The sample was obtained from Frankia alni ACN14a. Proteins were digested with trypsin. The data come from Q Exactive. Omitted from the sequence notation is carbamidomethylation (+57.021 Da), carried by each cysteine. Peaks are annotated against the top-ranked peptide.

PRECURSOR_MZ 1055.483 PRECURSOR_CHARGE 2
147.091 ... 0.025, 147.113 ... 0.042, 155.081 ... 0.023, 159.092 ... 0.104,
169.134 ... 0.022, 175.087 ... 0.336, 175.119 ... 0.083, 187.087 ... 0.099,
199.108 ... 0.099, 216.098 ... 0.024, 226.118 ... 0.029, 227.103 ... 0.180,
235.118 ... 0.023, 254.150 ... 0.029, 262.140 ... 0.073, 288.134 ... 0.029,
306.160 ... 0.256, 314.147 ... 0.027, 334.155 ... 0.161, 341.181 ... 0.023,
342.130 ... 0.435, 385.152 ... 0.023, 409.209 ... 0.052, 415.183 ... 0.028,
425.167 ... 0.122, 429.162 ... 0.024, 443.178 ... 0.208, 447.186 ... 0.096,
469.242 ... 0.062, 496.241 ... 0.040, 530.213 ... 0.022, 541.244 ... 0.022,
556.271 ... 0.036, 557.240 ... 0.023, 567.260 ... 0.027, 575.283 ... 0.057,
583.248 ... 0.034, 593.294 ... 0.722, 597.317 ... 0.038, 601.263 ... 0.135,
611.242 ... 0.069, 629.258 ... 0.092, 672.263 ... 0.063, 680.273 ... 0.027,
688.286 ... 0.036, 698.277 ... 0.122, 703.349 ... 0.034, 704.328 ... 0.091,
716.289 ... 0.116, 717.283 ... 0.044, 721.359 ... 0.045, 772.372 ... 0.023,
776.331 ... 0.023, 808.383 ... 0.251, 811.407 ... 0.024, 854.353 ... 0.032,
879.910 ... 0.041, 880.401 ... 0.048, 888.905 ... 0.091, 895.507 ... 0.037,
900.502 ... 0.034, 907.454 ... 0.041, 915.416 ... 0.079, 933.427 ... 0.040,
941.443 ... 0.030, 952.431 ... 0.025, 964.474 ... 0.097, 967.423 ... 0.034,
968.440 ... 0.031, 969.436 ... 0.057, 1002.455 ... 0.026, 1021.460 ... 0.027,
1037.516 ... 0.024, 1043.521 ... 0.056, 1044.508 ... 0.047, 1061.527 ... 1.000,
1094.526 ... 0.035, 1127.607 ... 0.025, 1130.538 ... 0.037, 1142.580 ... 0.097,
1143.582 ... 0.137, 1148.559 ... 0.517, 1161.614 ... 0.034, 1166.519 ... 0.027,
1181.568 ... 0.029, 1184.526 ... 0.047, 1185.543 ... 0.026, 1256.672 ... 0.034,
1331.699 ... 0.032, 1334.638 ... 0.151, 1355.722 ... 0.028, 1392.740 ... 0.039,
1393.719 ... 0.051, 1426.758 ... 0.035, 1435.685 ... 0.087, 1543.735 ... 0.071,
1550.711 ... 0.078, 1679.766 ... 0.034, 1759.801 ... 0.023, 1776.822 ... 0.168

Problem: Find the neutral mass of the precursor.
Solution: The m/z less the proton mass (1.00728), all multiplied by 2, is 2108.951 Da.

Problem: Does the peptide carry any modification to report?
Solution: No, there is none to report.

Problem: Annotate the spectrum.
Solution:
y1 147.11
int. PG 155.08
imm. W 159.09
int. PE-CO 199.11
int. SQ 216.10
int. QP 226.12
int. PE 227.10
int. PGV 254.15
y2 262.14
int. TW 288.13
a2 306.16
b2 334.16
int. SPGV 341.18
int. PED 342.13
y3 409.21
int. PEDT 443.18
int. PSFD 447.19
int. PGVSQ 469.24
y4 496.24
y5-H2O 575.28
y5 593.29
int. PEDTW 629.26
y6-NH3 704.33
int. PEDTWS 716.29
y6 721.36
b6 776.33
y7 808.38
y16-H2O(2+) 879.91
y16-NH3(2+) 880.40
y16(2+) 888.91
y8 907.45
y9 964.47
y10-H2O 1043.52
y10-NH3 1044.51
y10 1061.53
y11-H2O 1130.54
y11 1148.56
y12 1334.64
y13 1435.69
y14 1550.71
y15 1679.77
y16 1776.82

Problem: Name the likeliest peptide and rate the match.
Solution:
* FWPEDTWSPGVSQPSFDK, probability 0.99

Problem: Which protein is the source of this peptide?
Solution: Phosphoribosylaminoimidazole-succinocarboxamide synthase (purC, Q0RB96), residues 234 to 251.

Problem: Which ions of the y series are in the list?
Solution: y1, y2, y3, y4, y5, y6, y7, y8, y9, y10, y11, y12, y13, y14, y15 and y16.

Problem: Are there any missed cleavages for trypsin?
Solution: It has none.

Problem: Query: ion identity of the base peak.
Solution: That's y10 at m/z 1061.527, in other words the last 10 residues (PGVSQPSFDK), charge 1+.